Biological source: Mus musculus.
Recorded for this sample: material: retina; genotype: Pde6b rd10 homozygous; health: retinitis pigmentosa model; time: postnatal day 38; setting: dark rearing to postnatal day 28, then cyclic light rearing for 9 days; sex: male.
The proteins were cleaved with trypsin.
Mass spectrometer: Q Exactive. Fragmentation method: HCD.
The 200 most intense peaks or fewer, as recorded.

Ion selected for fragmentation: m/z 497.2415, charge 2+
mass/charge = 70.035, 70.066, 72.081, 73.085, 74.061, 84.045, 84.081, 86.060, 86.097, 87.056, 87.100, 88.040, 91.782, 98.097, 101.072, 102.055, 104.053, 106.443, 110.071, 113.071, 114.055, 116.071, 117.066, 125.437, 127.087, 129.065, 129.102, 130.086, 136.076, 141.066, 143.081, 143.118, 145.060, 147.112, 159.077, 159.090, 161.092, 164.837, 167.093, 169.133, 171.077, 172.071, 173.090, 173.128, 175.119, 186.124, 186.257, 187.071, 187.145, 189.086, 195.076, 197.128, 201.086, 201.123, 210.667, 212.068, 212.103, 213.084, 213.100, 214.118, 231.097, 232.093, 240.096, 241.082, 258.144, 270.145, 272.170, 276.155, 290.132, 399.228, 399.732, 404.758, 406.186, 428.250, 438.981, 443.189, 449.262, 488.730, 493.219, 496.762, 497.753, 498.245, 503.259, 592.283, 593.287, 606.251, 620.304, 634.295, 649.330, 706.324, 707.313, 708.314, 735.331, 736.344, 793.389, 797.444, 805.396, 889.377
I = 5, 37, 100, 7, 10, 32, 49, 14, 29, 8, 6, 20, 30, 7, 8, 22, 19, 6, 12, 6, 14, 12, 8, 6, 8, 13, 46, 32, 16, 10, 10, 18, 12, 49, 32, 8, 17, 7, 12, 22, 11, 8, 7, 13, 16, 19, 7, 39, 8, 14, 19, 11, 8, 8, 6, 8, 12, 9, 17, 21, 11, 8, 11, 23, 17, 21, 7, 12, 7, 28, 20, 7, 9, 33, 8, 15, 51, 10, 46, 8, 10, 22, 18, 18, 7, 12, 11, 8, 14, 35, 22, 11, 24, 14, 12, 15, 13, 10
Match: STVNVSAC(cam)R
P(correct): 0.99
Molecular formula: C38H68N14O15S; Monoisotopic mass: 992.4709 Da; Error: -2.5 ppm; Intensity explained: 20%; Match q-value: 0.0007; Protein: High mobility group nucleosome-binding domain-containing protein 3 (Hmgn3, A0A087WSB8); Position in protein: 93-101; Precursor neutral mass: 992.468 Da; Residues whose order the peaks leave open: S1-T2, A7-C8
Annotation: immonium V (72.081), immonium V isotope (73.085), immonium T (74.061), immonium N (87.056), a2 (161.092), b2-H2O (171.077), y1 (175.119), b2 (189.086), b3-H2O (270.145), y3 (406.186), parent-NH3++ (488.730), y4 (493.219), y5 (592.283), y5 isotope (593.287), y6 (706.324), y7 (805.396)